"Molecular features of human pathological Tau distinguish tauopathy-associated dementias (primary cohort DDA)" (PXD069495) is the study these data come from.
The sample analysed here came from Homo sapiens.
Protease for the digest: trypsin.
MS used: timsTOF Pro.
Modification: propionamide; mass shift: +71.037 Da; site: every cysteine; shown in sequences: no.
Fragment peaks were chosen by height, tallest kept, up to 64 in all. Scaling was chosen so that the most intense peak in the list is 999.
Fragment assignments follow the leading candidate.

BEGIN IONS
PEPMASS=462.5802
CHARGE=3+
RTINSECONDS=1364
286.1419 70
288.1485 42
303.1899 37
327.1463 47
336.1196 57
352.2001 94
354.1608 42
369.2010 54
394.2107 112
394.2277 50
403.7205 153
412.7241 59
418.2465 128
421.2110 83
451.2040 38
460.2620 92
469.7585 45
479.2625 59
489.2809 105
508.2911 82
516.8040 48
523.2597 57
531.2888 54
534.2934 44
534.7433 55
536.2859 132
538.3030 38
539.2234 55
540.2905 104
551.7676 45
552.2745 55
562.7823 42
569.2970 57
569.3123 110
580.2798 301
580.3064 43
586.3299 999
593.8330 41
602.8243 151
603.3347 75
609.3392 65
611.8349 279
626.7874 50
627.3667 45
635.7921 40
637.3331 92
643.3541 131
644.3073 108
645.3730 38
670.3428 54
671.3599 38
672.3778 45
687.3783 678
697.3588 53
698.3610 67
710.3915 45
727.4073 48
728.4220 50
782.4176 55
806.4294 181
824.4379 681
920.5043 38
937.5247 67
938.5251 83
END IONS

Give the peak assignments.
418.2465 → y3
489.2809 → y4
586.3299 → y5
687.3783 → y6
824.4379 → y7
412.7241 → y7++
937.5247 → y8
611.8349 → y11++
336.1196 → b3
569.2970 → y5-NH3
670.3428 → y6-NH3
806.4294 → y7-H2O
403.7205 → y7-H2O++
920.5043 → y8-NH3
460.2620 → y8-H2O++
516.8040 → y9-H2O++
602.8243 → y11-H2O++
286.1419 → int GDI
352.2001 → int IHT
479.2625 → int DIIH

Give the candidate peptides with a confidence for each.
- YGDIIHTPAKDR (near certain)

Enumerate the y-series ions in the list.
y3, y4, y5, y6, y7, y8 and y11.

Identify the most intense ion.
The ion y5 accounts for m/z 586.3299: the last 5 residues (PAKDR), charge 1+.

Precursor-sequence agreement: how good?
The computed m/z is 462.5772; the error is therefore +6.4 ppm.

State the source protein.
Succinate-semialdehyde dehydrogenase, mitochondrial (ALDH5A1, P51649), residues 175 to 186.